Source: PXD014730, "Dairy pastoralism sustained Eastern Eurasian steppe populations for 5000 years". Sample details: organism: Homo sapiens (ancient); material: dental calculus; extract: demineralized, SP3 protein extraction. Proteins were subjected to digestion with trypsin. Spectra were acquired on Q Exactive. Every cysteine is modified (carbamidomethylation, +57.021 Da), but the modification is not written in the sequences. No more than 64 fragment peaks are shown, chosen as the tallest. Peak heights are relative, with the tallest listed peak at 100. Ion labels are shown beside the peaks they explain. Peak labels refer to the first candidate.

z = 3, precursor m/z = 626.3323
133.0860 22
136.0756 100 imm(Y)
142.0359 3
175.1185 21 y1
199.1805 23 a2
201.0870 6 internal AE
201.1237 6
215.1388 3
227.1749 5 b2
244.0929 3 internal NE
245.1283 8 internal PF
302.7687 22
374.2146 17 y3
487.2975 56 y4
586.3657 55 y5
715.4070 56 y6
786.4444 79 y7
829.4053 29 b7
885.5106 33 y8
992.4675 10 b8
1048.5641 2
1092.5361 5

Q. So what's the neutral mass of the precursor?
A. The calculation (m/z − 1.00728) × 3 returns 1875.975 Da.

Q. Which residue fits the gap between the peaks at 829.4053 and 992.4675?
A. The distance between the peaks is 163.0622, which fits the residue mass of tyrosine (Y), 163.0633.

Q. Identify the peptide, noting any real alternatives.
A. ILNEDPFYVAEVIQAR (prob. 99%)

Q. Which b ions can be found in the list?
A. b2, b7 and b8.